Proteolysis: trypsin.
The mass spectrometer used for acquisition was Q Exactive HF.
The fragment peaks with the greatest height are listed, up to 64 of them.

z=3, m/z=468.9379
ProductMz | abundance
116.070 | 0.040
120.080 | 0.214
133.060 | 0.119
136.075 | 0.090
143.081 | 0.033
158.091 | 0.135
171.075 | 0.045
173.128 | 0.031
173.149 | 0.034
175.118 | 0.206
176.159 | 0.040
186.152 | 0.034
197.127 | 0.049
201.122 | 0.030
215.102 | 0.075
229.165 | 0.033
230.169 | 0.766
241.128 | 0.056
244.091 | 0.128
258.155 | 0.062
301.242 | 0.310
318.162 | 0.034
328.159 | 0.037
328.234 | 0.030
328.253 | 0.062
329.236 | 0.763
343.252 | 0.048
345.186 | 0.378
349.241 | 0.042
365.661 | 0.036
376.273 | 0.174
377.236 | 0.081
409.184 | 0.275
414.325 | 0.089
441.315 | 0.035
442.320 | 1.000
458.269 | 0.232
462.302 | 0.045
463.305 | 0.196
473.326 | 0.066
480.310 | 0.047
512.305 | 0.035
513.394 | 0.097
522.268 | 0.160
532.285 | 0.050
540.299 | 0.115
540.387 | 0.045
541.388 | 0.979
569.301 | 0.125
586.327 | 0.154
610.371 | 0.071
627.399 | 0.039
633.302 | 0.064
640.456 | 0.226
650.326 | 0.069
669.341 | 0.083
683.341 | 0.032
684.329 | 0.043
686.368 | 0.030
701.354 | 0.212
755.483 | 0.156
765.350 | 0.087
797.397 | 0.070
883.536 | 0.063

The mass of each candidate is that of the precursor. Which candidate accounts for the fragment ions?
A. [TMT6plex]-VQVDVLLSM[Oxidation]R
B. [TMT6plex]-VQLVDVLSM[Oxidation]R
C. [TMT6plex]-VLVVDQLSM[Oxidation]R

C
Ion matches (b and y): 5 for A, 5 for B and 11 for C.

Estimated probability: 0.99
Peak labels: 158.091 -> y1-17 | 173.128 -> int. LS-28 | 175.118 -> y1 | 201.122 -> int. LS | 215.102 -> int. VD | 230.169 -> cleaved tag | 244.091 -> int. DQ | 258.155 -> y2-64 | 301.242 -> a1 | 329.236 -> b1 | 345.186 -> y3-64 | 409.184 -> y3 | 414.325 -> a2 | 442.320 -> b2 | 458.269 -> y4-64 | 513.394 -> a3 | 522.268 -> y4 | 541.388 -> b3 | 586.327 -> y5-64 | 633.302 -> y5-17 | 640.456 -> b4 | 650.326 -> y5 | 701.354 -> y6-64 | 755.483 -> b5 | 765.350 -> y6 | 883.536 -> b6